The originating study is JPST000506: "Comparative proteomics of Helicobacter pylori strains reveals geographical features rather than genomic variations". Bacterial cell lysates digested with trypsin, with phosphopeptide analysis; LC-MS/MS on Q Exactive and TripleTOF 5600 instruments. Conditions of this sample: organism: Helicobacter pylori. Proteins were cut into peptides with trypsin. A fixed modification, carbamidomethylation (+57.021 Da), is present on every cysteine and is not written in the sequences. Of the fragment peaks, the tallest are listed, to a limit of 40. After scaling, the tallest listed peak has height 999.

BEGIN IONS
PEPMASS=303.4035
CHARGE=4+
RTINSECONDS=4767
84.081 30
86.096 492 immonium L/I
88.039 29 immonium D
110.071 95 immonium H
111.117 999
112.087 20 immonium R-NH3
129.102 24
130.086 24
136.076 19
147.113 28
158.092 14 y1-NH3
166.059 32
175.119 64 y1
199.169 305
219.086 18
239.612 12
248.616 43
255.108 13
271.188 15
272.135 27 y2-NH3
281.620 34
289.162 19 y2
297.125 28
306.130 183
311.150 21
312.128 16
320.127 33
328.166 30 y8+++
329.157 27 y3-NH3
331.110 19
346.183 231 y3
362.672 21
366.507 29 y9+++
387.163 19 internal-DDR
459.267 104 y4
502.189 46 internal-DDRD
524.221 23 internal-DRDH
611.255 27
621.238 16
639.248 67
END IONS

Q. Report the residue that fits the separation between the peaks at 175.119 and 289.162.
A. A gap of 114.043 fits asparagine (N), residue mass 114.043.

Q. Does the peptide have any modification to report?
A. Nope.

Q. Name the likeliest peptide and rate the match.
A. IDDRDHLGNR (prob. 99%)

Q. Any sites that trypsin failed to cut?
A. n = 1; after R4.

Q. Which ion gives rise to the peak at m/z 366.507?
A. The ion at m/z 366.507 is y9+++, corresponding to the last 9 residues (DDRDHLGNR), charge 3+.

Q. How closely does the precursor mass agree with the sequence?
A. The error is -0.1 ppm, given a calculated m/z of 303.4035.

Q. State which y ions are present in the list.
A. y1, y2, y3, y4, y8 and y9.